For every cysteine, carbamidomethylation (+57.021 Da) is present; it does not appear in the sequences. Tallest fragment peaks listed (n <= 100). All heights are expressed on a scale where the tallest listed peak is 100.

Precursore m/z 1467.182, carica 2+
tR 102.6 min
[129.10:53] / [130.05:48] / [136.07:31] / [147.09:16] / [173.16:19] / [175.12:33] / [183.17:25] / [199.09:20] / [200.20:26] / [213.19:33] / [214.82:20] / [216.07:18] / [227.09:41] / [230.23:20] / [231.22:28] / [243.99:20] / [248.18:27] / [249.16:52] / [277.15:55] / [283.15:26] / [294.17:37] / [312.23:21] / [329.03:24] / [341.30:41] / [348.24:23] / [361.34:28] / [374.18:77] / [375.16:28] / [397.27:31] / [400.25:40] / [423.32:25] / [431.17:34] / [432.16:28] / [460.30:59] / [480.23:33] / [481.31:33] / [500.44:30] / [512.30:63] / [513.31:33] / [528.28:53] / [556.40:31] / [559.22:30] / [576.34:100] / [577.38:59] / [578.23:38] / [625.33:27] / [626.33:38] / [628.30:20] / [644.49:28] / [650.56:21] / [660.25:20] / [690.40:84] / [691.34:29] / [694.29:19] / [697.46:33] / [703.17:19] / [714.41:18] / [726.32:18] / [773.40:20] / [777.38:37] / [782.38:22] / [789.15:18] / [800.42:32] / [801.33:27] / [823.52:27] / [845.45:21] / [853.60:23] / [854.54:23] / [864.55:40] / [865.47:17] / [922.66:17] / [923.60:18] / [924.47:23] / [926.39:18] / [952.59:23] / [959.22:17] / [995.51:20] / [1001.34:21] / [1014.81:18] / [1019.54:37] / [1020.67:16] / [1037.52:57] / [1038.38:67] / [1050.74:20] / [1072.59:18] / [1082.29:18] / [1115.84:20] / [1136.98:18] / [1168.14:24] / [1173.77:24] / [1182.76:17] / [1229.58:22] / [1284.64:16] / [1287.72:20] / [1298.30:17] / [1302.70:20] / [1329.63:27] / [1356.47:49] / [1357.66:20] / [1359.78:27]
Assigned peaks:
y1-H2O: 129.10
Imm-Y: 136.07
y1: 147.09
a2: 249.16
b2: 277.15
y2: 294.17
b3: 348.24
b4-H2O: 431.17
y5: 576.34
b6: 660.25
y6: 690.40
y6 M+1: 691.34
y7: 777.38
y8: 864.55
y8 M+1: 865.47
b11: 1287.72
Possible identities: {"LYATNPEFGFFGVAPGTNWSSNPNAM[Oxidation]K": 0.90}
Modified residues: oxidation on M26; Calculated mass: 2932.3490 Da; Intensity explained: 22%; Cleavages seen: 10 of 26; Organism: Mycolicibacterium smegmatis; Observed mass: 2932.349 Da; Order not fixed by the main ion series: L1-Y2, T4-P6, E7-F11, G12-W19, P23-A25

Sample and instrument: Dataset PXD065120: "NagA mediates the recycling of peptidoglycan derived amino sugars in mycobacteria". The sample analysed here came from Mycolicibacterium smegmatis. Cells grown in 7H9 to OD600 0.8, lysed by lysozyme, bead-beating and sonication; proteins run briefly on SDS-PAGE, in-gel trypsin digestion; nanoLC on Orbitrap Fusion, HCD, label-free. Experimental condition: material: whole cells; medium: Middlebrook 7H9; time: mid-exponential phase (OD600 0.8); genotype: nagA deletion mutant. Protein digestion was performed with trypsin. MS instrument: Orbitrap Fusion. MS2 resolution: low (0.5 m/z tolerance).